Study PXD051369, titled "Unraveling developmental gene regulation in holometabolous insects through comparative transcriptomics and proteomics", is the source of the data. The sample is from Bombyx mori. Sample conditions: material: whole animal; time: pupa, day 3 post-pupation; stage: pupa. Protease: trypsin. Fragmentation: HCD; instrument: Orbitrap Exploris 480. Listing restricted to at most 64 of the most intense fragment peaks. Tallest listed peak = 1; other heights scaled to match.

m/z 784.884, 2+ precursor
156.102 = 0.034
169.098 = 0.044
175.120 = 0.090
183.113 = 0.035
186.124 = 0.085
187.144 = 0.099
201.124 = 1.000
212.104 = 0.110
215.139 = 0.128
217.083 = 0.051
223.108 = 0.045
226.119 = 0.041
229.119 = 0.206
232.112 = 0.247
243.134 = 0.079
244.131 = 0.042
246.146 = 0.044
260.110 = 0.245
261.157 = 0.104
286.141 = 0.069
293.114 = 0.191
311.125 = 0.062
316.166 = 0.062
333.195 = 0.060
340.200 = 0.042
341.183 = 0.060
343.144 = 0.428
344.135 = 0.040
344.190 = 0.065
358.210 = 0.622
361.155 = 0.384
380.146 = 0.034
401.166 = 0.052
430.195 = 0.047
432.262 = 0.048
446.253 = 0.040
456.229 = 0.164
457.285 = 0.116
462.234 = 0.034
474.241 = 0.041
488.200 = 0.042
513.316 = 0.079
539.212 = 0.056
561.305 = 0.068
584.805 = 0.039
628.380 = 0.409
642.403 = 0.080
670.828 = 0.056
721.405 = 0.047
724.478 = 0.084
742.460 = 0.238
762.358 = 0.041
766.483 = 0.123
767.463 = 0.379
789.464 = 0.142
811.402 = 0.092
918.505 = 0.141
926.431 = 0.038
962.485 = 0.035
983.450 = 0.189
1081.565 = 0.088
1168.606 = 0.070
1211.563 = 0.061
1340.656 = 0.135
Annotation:
  261.157 y2 +NK
  358.210 y3 +P
  457.285 y4 +V
  642.403 y5 +K[Carbamidomethyl]
  789.464 y6 +F
  918.505 y7 +E
  1081.565 y8 +Y
  1168.606 y9 +S
  584.805 y9(2+)
  1340.656 y11 +GD
  670.828 y11(2+)
  229.119 b2 +DI
  286.141 b3 +G
  401.166 b4 +D
  488.200 b5 +S
  1211.563 b10
  244.131 y2-17
  340.200 y3-18
  341.183 y3-17
  201.124 a2
  380.146 SYE internal
  432.262 FK[Carbamidomethyl]V internal
  462.234 EFK[Carbamidomethyl] internal
  561.305 EFK[Carbamidomethyl]V internal
Candidates: {"DIGDSYEFK[Carbamidomethyl]VPNK": "90%"}
PTMs: carbamidomethylation on K9
Monoisotopic mass: 1567.7518 Da
Explained intensity: 41%
Cleavages seen: 10 of 12
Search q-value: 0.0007
Neutral mass: 1567.753 Da
Order taken from the database: D1-I2, N12-K13